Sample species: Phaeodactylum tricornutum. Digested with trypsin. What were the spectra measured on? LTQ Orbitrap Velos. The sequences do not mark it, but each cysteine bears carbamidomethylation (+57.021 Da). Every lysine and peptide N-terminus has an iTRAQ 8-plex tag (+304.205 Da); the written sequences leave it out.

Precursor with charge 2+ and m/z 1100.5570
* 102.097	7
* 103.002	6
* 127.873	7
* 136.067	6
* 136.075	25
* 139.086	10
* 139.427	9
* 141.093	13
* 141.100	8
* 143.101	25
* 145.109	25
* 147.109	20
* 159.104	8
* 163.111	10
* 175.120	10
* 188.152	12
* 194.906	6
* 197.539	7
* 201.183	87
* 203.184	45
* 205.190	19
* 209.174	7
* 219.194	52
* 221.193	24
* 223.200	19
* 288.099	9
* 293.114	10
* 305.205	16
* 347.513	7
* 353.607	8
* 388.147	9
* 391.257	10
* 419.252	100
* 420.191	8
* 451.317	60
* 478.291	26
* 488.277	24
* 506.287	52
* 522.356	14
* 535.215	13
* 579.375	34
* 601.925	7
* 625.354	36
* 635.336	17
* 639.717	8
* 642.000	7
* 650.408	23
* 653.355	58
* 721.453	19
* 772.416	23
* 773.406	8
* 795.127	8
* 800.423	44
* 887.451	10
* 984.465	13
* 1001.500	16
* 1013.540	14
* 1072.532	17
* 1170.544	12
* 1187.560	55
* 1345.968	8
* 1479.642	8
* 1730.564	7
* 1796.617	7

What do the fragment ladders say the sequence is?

At charge 2+, a precursor m/z of 1100.5570 gives a neutral mass of 2199.099 Da.

For the y series, read from the C-terminus and start from water plus a proton (19.018):
y1 451.317: +432.299 = K(+304.21)
y2 522.356: +71.039 = A
y3 579.375: +57.019 = G
y4 650.408: +71.033 = A
y5 721.453: +71.045 = A
y7 1013.540: +292.087 = a mass that would fit E + Y
From the last y ion up to MH+: 1186.57 = an open gap

The b ions, taken from the N-terminus, build up from a proton (1.007):
b1 419.252: +418.245 = N with the terminal +304.21
b2 506.287: +87.035 = S
b3 653.355: +147.068 = F
b4 800.423: +147.068 = F
b5 887.451: +87.028 = S
b6 1001.500: +114.049 = N
b7 1072.532: +71.032 = A
b8 1187.560: +115.028 = D

Sequence with mass gaps: NSFFSNAD<gap 292.087>AAGAK.

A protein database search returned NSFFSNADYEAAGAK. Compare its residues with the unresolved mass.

292.087 = YE (calculated 292.106)
Peptide mass: 2199.106 Da (calculated).

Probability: 0.99
Peak annotations:
- 136.075: immonium Y
- 293.114: int. YE
- 388.147: int. SNAD
- 391.257: a1
- 419.252: b1
- 451.317: y1
- 478.291: a2
- 488.277: b2-18
- 506.287: b2
- 522.356: y2
- 579.375: y3
- 625.354: a3
- 635.336: b3-18
- 650.408: y4
- 653.355: b3
- 721.453: y5
- 800.423: b4
- 887.451: b5
- 984.465: b6-17
- 1001.500: b6
- 1013.540: y7
- 1072.532: b7
- 1170.544: b8-17
- 1187.560: b8
- 1479.642: b10